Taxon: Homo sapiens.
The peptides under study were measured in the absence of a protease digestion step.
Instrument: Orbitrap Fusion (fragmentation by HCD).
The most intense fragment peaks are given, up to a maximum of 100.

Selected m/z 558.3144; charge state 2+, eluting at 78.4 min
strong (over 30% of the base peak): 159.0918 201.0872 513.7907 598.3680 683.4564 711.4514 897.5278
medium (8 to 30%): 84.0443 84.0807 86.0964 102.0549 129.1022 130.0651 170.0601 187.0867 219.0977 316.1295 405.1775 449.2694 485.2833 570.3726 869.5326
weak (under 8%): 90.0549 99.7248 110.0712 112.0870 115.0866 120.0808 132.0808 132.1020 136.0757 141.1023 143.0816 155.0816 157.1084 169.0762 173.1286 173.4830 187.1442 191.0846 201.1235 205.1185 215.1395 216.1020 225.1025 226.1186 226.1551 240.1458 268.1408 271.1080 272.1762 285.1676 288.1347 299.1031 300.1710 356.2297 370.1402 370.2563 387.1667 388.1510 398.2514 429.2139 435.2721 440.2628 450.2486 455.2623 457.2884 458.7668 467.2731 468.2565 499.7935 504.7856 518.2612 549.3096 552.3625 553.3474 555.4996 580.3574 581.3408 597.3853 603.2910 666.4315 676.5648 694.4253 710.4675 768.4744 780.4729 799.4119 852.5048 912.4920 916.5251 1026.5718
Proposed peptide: RQLSLLWEA (confidence 0.99)
Elemental formula: C51H82N14O14 | Calculated monoisotopic mass: 1114.6135 Da | Intensity explained: 79% | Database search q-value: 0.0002 | Protein: Nesprin-2 (SYNE2, Q8WXH0) | Species: Homo sapiens | Neutral mass: 1114.614 Da
Peak identities: 90.0549 y1, 219.0977 y2, 405.1775 y3, 518.2612 y4, 285.1676 b2, 398.2514 b3, 485.2833 b4, 598.3680 b5, 711.4514 b6, 356.2297 b6²⁺, 897.5278 b7, 449.2694 b7²⁺, 1026.5718 b8, 513.7907 b8²⁺, 201.0872 y2-H2O, 387.1667 y3-H2O, 268.1408 b2-NH3, 467.2731 b4-H2O, 468.2565 b4-NH3, 580.3574 b5-H2O, 581.3408 b5-NH3, 694.4253 b6-NH3, 440.2628 b7-H2O²⁺, 504.7856 b8-H2O²⁺, 370.2563 a3, 457.2884 a4, 570.3726 a5, 683.4564 a6, 869.5326 a7, 549.3096 parent-H2O²⁺, 173.1286 int. LS-CO, 201.1235 int. LS, 272.1762 int. LW-CO, 288.1347 int. WE-CO, 300.1710 int. LW, 316.1295 int. WE, 429.2139 int. LWE, 84.0443 imm(E-H2O), 86.0964 imm(L/I), 102.0549 imm(E), 112.0870 imm(R-NH3), 159.0918 imm(W)